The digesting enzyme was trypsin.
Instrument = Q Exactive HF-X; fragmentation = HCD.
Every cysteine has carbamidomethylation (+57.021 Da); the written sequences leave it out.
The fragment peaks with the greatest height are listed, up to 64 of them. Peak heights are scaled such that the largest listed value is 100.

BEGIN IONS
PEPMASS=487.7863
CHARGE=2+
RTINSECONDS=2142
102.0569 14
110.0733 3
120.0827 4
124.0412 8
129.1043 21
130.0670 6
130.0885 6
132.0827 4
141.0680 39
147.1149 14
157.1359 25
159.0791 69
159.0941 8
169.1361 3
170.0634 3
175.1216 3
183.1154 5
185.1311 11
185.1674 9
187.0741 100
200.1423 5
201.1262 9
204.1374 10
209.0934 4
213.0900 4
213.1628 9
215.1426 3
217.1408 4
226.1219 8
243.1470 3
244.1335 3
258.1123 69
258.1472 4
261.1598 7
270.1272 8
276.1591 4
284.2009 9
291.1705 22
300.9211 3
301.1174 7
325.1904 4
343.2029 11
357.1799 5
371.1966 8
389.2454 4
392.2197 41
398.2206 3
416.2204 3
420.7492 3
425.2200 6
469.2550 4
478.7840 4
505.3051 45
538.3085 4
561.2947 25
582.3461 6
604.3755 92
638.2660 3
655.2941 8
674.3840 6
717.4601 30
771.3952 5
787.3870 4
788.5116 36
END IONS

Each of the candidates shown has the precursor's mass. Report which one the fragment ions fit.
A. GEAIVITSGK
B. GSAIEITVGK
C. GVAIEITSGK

Which one? A, GEAIVITSGK. b and y ions matched to peaks: 10 for A, 2 for B and 5 for C.

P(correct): 99%
Fragment ions: y1 at 147.1149, y2 at 204.1374, y3 at 291.1705, y4 at 392.2197, y5 at 505.3051, y6 at 604.3755, y7 at 717.4601, b2 at 187.0741, b3 at 258.1123, b4 at 371.1966, y1-H2O at 129.1043, y1-NH3 at 130.0885, a2 at 159.0791, a4 at 343.2029, prec-H2O^2 at 478.7840, int(AI-CO) at 157.1359, int(AI) at 185.1311, int(IV-CO) at 185.1674, int(IV) at 213.1628, int(IT) at 215.1426, int(AIV) at 284.2009, E immonium at 102.0569